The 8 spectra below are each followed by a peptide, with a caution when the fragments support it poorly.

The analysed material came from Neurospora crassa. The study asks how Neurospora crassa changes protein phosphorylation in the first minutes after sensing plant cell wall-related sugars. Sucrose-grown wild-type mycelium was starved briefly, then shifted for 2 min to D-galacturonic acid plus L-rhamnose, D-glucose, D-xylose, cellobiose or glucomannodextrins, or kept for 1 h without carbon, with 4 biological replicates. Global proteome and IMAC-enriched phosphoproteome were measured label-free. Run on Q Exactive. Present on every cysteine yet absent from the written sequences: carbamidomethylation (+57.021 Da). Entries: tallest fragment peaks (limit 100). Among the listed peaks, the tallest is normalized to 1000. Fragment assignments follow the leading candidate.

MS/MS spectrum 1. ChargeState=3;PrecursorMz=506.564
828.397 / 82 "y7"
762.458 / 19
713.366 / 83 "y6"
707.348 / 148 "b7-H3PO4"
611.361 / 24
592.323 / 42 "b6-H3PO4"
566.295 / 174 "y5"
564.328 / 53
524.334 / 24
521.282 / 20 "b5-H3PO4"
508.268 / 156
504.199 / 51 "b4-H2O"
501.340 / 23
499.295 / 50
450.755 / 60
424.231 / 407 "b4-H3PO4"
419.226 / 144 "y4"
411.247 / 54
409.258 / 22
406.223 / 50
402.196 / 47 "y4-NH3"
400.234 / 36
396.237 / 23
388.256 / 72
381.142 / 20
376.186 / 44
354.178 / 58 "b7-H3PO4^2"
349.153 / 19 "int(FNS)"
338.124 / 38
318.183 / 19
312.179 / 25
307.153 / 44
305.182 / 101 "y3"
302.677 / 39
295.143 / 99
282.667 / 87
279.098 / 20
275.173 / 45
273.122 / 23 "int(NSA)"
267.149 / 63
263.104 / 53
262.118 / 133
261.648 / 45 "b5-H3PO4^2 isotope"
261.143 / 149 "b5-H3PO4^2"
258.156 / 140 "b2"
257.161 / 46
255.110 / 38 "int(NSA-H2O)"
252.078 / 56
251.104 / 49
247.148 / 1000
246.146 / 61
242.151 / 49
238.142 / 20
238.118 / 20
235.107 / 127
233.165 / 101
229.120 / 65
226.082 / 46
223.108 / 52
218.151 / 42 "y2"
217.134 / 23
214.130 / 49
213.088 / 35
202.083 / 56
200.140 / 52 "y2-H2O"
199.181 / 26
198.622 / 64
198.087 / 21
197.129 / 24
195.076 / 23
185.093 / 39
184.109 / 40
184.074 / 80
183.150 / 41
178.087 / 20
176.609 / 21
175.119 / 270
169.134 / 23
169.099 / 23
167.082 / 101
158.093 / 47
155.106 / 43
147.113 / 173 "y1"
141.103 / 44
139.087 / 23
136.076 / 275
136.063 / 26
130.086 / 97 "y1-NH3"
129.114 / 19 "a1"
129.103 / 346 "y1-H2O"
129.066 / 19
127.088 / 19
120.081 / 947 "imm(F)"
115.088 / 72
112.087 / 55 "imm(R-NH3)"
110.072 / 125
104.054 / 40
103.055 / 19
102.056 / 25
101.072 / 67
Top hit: RTPS(ph)PADFFNSAK (fairly confident); alternatively RT(ph)PSPADFFNSAK (doubtful)
These differ only in where the modification sits.
Mods: phosphorylation on S4
Intensity explained: 42%
Backbone bonds with an ion: 8 of 12

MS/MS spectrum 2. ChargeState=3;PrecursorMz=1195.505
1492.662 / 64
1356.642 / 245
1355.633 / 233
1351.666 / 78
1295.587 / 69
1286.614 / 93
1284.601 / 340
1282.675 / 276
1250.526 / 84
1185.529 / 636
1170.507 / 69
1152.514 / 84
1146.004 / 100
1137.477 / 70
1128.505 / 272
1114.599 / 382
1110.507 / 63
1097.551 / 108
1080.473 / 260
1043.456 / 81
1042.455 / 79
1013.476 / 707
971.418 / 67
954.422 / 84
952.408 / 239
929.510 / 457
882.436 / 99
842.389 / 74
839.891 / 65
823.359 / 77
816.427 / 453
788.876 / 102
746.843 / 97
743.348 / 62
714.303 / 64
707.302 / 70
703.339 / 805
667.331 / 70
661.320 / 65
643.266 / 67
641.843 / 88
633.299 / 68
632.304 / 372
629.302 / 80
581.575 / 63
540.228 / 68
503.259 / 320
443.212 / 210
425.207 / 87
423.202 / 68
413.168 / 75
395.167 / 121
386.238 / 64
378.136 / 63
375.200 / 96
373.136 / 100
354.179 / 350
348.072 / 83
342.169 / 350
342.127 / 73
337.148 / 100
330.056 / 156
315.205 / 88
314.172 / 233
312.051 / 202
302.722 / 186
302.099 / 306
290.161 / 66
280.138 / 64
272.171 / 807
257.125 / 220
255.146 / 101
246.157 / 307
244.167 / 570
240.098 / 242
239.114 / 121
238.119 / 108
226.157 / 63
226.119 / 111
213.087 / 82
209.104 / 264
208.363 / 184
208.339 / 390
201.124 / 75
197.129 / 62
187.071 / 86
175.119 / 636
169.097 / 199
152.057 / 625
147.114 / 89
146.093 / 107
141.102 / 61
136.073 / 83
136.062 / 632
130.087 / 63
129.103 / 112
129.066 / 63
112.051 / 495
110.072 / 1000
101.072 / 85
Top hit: not identified

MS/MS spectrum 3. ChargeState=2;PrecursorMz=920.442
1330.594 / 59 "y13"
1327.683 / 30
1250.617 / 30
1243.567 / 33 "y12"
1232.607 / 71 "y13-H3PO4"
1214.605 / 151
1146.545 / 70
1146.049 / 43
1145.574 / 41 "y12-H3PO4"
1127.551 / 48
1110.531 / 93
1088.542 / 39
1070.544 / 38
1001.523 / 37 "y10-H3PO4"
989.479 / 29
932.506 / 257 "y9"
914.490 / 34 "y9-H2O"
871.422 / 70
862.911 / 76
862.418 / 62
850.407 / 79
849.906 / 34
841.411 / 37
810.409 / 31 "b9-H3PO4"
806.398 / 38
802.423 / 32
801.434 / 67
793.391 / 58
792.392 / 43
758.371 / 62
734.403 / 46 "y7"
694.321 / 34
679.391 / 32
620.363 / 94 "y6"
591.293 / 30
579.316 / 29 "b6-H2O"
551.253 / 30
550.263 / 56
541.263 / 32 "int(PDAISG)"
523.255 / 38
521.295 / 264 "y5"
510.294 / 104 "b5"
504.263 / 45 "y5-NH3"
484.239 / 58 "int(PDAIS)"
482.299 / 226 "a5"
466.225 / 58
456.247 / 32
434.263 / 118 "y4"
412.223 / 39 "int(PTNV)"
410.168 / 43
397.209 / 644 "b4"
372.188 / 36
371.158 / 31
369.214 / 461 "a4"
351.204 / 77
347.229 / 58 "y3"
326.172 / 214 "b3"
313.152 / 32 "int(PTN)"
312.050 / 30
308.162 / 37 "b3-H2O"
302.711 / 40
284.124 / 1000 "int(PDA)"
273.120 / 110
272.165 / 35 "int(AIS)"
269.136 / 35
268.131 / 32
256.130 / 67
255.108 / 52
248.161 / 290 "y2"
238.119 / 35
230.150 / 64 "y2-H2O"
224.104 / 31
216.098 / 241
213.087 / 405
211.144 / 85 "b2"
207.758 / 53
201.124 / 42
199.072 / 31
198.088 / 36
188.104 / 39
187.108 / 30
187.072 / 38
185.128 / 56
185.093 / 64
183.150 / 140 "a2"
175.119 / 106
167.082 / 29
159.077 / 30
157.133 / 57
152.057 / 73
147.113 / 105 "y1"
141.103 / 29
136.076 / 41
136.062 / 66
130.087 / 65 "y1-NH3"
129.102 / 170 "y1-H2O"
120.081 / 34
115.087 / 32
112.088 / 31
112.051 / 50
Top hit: IPDAISGSS(ph)PTNVSSVTK (fairly confident); alternatively IPDAISGS(ph)SPTNVSSVTK (doubtful)
These differ only in where the modification sits.
Mods: phosphorylation on S9
Intensity explained: 57%
Backbone bonds with an ion: 13 of 17

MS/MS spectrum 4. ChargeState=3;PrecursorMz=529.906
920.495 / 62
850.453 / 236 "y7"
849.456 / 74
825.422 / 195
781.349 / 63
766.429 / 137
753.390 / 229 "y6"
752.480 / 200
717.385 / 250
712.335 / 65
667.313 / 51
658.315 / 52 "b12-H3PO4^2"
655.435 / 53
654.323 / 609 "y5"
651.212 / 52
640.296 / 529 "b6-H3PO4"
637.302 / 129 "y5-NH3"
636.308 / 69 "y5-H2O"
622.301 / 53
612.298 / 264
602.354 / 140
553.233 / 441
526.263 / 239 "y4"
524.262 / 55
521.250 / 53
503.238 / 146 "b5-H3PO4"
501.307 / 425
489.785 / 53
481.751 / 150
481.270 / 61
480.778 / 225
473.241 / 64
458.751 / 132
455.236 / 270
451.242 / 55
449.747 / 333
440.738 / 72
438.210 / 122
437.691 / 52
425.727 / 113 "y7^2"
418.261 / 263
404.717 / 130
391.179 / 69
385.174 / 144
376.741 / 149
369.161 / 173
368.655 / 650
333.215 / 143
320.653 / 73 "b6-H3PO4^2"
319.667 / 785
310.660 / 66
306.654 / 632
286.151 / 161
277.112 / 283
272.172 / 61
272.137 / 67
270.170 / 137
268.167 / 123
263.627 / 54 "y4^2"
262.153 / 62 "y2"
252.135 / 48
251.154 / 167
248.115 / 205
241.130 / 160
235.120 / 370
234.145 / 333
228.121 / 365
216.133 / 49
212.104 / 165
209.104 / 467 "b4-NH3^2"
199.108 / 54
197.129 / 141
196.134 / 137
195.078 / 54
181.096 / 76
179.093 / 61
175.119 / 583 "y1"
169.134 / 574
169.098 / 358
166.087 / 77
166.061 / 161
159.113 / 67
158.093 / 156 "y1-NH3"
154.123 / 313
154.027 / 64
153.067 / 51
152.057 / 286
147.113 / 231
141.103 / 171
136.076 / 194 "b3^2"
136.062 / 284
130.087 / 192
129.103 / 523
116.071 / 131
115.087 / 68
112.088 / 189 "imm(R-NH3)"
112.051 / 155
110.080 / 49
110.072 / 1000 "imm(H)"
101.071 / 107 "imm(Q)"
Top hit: GRGYS(ph)HPVQTYSR (confident)
Mods: phosphorylation on S5
Intensity explained: 27%
Backbone bonds with an ion: 7 of 12

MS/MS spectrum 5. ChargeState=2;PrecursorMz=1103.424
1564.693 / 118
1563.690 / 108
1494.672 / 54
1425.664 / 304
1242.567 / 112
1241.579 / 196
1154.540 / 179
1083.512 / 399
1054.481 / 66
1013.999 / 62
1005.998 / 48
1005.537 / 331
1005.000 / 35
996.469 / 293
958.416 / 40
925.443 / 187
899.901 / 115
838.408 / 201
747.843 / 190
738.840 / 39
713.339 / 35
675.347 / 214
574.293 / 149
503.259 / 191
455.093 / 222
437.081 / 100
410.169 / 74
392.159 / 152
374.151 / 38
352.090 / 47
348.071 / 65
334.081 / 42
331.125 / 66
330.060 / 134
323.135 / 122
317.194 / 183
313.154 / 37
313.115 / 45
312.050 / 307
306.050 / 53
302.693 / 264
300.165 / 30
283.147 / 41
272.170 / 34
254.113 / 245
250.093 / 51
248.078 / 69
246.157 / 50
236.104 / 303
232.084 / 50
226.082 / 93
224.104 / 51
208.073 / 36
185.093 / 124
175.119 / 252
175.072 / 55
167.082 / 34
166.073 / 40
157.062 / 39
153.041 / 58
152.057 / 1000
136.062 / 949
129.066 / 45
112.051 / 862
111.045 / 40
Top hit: unassigned

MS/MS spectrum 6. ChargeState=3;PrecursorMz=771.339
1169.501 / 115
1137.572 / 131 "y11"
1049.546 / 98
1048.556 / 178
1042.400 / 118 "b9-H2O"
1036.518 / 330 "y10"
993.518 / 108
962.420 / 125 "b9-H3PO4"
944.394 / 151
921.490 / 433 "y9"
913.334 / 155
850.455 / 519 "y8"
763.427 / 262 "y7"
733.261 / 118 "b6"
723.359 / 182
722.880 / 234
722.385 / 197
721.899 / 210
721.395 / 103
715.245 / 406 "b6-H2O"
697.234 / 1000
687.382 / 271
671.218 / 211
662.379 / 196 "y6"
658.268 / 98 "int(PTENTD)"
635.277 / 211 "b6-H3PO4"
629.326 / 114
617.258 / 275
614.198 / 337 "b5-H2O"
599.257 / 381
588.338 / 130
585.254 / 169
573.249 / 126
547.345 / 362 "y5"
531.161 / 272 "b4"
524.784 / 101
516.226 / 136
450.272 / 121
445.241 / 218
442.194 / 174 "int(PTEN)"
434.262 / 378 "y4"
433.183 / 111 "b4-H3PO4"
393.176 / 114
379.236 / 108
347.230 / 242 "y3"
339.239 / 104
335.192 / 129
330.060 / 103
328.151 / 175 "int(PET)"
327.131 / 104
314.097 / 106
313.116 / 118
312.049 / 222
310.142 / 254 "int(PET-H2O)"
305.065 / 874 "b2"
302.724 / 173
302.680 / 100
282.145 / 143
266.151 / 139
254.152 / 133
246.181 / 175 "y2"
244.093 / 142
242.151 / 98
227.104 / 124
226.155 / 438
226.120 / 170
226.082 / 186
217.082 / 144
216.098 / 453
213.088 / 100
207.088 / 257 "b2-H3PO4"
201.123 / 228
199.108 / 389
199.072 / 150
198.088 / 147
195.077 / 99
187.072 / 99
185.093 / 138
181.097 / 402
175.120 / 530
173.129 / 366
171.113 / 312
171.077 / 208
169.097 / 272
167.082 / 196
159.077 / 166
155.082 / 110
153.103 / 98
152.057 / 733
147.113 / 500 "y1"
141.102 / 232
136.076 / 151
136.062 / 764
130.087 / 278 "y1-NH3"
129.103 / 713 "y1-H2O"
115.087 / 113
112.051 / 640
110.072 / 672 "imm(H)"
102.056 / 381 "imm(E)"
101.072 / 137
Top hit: HS(ph)PETTPTENTDASTDLSTVK at M+1 (confident)
Mods: phosphorylation on S2
Intensity explained: 37%
Backbone bonds with an ion: 14 of 20

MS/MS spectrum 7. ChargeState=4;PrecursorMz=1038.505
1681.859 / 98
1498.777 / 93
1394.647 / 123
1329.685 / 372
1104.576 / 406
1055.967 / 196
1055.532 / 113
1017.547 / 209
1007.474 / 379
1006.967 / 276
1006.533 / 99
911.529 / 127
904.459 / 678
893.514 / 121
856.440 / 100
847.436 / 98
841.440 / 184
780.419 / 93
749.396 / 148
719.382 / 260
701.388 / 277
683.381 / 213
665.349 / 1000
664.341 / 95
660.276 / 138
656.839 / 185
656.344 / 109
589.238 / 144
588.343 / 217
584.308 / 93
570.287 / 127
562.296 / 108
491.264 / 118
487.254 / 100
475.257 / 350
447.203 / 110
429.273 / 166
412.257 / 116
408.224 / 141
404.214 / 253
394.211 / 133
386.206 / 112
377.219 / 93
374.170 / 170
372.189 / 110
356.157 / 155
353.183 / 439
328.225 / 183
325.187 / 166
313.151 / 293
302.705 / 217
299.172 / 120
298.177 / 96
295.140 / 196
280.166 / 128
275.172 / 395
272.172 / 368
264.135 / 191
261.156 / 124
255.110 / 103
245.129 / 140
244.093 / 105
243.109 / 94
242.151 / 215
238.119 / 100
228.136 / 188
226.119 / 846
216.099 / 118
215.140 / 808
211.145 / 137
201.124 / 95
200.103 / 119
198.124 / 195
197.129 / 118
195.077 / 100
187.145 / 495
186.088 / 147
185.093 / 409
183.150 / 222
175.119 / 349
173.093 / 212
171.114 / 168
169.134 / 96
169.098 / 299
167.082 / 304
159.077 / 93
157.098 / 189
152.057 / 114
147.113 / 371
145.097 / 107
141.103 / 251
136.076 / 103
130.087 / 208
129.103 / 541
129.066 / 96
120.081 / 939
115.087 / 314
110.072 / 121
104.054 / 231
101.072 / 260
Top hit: no peptide assigned

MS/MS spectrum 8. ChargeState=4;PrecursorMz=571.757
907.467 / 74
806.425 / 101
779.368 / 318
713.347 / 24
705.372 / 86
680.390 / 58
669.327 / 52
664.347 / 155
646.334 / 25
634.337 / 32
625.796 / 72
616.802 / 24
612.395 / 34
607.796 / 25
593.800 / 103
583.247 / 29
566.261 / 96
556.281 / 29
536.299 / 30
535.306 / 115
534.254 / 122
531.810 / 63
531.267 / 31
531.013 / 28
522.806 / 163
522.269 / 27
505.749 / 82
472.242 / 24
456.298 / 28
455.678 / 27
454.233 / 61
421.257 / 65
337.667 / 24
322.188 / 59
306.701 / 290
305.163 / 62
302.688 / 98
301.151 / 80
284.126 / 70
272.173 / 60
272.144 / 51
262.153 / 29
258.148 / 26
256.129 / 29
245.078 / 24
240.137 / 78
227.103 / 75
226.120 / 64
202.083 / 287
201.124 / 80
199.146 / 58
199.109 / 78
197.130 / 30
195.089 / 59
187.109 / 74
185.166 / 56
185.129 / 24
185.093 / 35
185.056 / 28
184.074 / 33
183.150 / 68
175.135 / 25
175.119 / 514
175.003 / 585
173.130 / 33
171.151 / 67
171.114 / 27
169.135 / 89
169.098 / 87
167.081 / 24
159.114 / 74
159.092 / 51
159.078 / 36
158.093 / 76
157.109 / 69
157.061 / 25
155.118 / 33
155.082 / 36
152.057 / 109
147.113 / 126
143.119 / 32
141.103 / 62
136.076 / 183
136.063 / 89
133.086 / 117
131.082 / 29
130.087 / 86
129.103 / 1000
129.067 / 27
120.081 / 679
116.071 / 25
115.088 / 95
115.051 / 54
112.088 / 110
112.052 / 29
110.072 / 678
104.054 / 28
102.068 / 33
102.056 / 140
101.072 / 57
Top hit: no reliable match